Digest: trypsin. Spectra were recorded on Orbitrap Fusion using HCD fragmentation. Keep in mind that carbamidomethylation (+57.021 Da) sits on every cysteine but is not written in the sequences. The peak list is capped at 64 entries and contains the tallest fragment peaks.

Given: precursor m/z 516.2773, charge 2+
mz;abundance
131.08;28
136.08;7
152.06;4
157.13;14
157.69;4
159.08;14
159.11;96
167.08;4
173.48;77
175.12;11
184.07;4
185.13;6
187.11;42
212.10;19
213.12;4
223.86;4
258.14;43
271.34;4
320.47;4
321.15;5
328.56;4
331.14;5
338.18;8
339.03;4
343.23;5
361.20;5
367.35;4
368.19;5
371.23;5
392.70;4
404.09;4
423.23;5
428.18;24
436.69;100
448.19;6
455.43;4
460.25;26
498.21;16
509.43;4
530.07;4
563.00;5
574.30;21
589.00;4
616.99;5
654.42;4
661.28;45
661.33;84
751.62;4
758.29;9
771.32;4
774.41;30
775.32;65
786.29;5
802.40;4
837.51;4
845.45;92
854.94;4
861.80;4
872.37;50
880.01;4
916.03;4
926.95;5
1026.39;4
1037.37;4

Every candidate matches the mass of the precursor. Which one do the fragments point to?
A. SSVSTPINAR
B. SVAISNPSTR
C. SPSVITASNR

B fits best.

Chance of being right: 99%
Fragment assignments: 157.13: int(AI-28); 159.11: a2; 175.12: y1; 185.13: int(AI); 187.11: b2; 212.10: int(NP); 258.14: b3; 343.23: a4; 371.23: b4; 423.23: y8^2+; 460.25: y4; 574.30: y5; 661.33: y6; 774.41: y7; 845.45: y8